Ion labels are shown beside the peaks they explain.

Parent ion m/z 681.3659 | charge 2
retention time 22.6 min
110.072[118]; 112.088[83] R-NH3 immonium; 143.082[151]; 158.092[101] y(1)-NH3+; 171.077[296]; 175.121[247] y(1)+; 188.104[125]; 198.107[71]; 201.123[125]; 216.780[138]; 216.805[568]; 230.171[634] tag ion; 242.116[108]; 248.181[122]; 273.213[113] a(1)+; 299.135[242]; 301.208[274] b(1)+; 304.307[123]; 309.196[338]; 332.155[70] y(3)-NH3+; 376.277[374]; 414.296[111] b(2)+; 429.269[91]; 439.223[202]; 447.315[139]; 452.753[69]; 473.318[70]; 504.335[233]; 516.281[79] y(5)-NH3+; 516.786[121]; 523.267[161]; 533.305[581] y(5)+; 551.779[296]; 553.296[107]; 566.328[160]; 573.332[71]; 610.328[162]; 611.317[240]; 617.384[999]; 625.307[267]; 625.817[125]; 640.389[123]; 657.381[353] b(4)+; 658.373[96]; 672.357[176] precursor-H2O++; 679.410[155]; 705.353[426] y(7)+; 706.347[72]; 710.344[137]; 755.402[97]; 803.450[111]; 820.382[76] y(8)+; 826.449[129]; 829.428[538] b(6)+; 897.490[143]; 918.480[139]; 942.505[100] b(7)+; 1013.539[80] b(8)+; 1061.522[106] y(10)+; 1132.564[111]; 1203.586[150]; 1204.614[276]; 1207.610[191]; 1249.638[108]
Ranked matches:
1) [TMT6plex]-ALQDGDLASSR (0.99)
Chemical formula: C53[13C]4H97N16[15N]O21; Calculated mass: 1360.7149 Da; Intensity explained: 33%; Backbone bonds with an ion: 8 of 10

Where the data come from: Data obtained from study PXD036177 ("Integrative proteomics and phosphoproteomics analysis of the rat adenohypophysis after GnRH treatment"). The sample was prepared from Rattus norvegicus. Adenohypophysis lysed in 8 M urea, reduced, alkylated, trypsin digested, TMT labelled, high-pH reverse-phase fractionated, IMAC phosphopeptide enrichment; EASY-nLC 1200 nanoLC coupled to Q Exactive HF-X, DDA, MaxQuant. Sample details: material: adenohypophysis; multiplexed conditions: negative control and GnRH (gonadorelin) treated. Digestion: trypsin. Fragmentation mode: HCD.